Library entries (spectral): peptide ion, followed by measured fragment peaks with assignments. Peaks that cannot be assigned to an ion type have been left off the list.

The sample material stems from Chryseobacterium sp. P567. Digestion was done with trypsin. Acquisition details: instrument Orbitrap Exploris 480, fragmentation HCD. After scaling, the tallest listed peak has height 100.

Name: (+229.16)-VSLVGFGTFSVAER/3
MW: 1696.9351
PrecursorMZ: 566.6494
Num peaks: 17
120.080 100 immonium F
158.092 6 y1-17
175.118 18 y1
230.170 22 whole tag
329.238 6 b1
375.197 6 y3
416.270 17 b2
474.266 10 y4
501.358 11 a3
529.353 31 b3
561.297 20 y5
600.428 5 a4
628.424 16 b4
685.443 36 b5
708.365 10 y6
809.416 5 y7
866.433 11 y8
P(correct): 99%

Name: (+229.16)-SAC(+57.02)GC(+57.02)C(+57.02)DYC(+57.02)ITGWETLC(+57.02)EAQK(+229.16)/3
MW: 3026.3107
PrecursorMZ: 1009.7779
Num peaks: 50
133.043 44 immonium C(cam)
136.076 55 immonium Y
159.092 75 immonium W
187.144 6 internal-IT-28
215.139 9 internal-IT
216.113 11 internal-GW-28
230.170 32 whole tag
244.108 23 internal-GW
246.127 10 internal-C(+57.02)I-28
274.122 8 internal-C(+57.02)I
276.065 16 internal-C(+57.02)D
290.081 11 internal-C(+57.02)E
316.129 8 internal-WE
317.202 8 b1
345.156 9 internal-TGW
357.160 10 internal-C(+57.02)IT-18
361.117 9 internal-C(+57.02)EA
375.170 10 internal-C(+57.02)IT
376.276 72 y1
388.239 17 b2
474.198 10 internal-TGWE
487.307 11 y2-17
493.117 6 internal-GC(+57.02)C(+57.02)D
504.334 58 y2
548.270 26 b3
575.371 73 y3
605.292 15 b4
686.403 7 y4-18
704.414 47 y4
737.328 6 a5
765.321 40 b5
847.419 7 y5-17
864.443 100 y5
925.352 19 b6
977.528 32 y6
1040.379 96 b7
1078.575 47 y7
1175.447 8 a8
1189.607 8 y8-18
1203.442 54 b8
1207.618 32 y8
1335.477 14 a9
1363.472 46 b9
1393.697 7 y9
1448.561 6 a10
1450.724 15 y10
1476.556 22 b10
1551.768 11 y11
1577.605 11 b11
1634.625 13 b12
P(correct): 99%

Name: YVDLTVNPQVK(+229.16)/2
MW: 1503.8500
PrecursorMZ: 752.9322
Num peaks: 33
136.076 32 immonium Y
173.128 3 internal-TV-28
183.113 2 internal-TV-18
187.108 11 internal-VD-28
201.123 8 internal-TV
215.103 10 internal-VD
215.139 3 internal-LT
226.118 5 internal-PQ
229.118 4 internal-DL
230.170 21 whole tag
235.144 24 a2
263.139 15 b2
312.155 14 internal-DLT-18
315.167 3 internal-TVN
330.166 8 internal-DLT
340.162 3 internal-NPQ
376.276 41 y1
378.166 34 b3
429.233 3 internal-VDLT
463.254 3 a4
475.344 20 y2
491.250 3 b4
574.287 7 b5-18
586.376 3 y3-17
592.297 4 b5
603.403 10 y3
682.447 3 y4-18
700.455 100 y4
797.471 5 y5-17
814.498 40 y5
913.565 14 y6
1014.612 12 y7
1242.722 3 y9
P(correct): 99%

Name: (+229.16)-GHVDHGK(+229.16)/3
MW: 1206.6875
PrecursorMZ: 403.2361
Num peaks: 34
110.071 85 immonium H
195.088 3 internal-HG
212.629 13 b2(2+)
225.098 10 internal-DH-28
230.170 17 whole tag
237.135 1 internal-HV
253.093 10 internal-DH
259.197 1 a1
262.163 1 b3(2+)
285.682 41 y3(2+)
287.191 10 b1
319.677 25 b4(2+)
334.190 5 y4-18(2+)
343.195 8 y4(2+)
352.161 2 internal-HVD
376.276 14 y1
379.201 4 b5-18(2+)
383.724 2 y5-18(2+)
388.206 9 b5(2+)
392.731 2 y5(2+)
396.256 19 a2
397.233 18 p-18(3+)
416.717 3 b6(2+)
424.251 58 b2
433.297 100 y2
461.259 1 y6(2+)
495.324 10 a3
523.319 14 b3
570.356 23 y3
638.346 53 b4
667.371 2 y4-18
685.383 10 y4
775.404 1 b5
784.452 2 y5
P(correct): 99%